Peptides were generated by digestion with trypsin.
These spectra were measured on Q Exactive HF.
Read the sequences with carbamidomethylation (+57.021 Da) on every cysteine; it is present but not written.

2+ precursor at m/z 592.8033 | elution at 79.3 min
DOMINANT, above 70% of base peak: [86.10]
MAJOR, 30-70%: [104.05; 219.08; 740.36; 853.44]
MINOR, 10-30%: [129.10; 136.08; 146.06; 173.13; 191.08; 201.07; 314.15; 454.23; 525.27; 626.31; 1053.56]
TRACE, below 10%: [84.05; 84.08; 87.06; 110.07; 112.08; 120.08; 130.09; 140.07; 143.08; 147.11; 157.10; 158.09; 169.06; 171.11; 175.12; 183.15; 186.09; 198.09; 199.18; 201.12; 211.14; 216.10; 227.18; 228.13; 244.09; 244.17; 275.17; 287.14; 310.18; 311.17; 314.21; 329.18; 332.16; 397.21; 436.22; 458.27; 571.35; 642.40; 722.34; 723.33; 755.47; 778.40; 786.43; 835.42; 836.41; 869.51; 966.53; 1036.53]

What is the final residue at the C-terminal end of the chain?
Residue: lysine (K).

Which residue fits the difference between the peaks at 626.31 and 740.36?
The peaks are 114.05 apart, matching asparagine (N) with residue mass 114.04.

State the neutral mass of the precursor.
1183.592 Da, where the mass equals 2 times (m/z − 1.00728).

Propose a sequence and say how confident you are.
MSILNTAGSYK (confident, 99%)

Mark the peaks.
| m/z | ion |
|---|---|
| 86.10 | immonium L/I |
| 104.05 | immonium M |
| 853.44 | y8+ |
| 740.36 | y7+ |
| 219.08 | b2+ |
| 314.15 | b3-H2O+ |
| 191.08 | a2+ |
| 136.08 | immonium Y |
| 454.23 | y4+ |
| 173.13 | internal SI-CO |
| 626.31 | y6+ |
| 201.07 | b2-H2O+ |
| 525.27 | y5+ |
| 129.10 | y1-H2O+ |
| 1053.56 | y10+ |
| 199.18 | internal IL-CO |
| 201.12 | internal SI |
| 310.18 | y2+ |
| 147.11 | y1+ |
| 966.53 | y9+ |
| 332.16 | b3+ |
| 84.08 | immonium K-NH3 |
| 723.33 | y7-NH3+ |
| 397.21 | y3+ |
| 216.10 | internal NT |
| 228.13 | internal LN |
| 836.41 | y8-NH3+ |
| 130.09 | y1-NH3+ |
| 311.17 | internal LNT-H2O |
| 227.18 | internal IL |
| 722.34 | y7-H2O+ |
| 87.06 | immonium N |
| 835.42 | y8-H2O+ |
| 436.22 | y4-H2O+ |
| 329.18 | internal LNT |
| 1036.53 | y10-NH3+ |
| 314.21 | internal SIL |
| 198.09 | internal NT-H2O |

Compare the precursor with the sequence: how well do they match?
Theory gives m/z 592.8026; the error is then +1.1 ppm.

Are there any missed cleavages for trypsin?
No, none.

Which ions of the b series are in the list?
b2 and b3.